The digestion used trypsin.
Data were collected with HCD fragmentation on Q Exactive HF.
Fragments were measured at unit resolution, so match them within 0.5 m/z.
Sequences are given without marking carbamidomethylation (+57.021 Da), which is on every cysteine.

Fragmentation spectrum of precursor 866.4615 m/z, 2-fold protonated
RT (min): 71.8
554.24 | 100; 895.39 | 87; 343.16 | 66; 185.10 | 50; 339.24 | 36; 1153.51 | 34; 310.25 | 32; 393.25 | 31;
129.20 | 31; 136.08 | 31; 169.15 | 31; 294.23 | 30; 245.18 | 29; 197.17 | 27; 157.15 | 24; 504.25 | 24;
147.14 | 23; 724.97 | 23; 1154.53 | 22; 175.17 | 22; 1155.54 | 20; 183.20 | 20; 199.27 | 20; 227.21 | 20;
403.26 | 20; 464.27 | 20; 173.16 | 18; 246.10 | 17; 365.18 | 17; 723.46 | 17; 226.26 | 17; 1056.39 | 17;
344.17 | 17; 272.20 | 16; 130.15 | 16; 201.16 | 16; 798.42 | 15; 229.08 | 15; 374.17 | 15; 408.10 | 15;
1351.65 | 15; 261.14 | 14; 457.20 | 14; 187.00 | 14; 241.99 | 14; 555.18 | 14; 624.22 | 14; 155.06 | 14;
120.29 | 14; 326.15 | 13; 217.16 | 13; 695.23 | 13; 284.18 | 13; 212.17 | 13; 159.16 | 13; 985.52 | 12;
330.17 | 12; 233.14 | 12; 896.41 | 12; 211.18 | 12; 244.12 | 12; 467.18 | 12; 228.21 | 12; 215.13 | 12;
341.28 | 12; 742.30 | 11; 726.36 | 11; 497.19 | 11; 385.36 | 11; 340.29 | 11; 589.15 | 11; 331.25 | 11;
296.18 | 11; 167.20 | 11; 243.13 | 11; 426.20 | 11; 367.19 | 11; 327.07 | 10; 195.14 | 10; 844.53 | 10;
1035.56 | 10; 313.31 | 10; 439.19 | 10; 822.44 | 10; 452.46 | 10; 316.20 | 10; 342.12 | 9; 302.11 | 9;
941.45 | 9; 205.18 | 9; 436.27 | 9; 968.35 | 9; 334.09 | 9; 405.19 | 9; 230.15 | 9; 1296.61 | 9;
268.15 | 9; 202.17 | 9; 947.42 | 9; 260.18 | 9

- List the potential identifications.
  1) ALVPPVVACVGDPFYK - very high, 99%

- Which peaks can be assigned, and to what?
  - 147.14: y(1) +K
- 310.25: y(2) +Y
- 457.20: y(3) +F
- 554.24: y(4) +P
- 726.36: y(6) +GD
- 985.52: y(8) +CV
- 1056.39: y(9) +A
- 1155.54: y(10) +V
- 1351.65: y(12) +PV
- 724.97: y(13)++ +P
- 185.10: b(2) +AL
- 284.18: b(3) +V
- 129.20: y(1)-H2O
- 439.19: y(3)-H2O
- 167.20: b(2)-H2O
- 157.15: a(2)
- 136.08: imm(Y)
- 555.18: y(4) iso1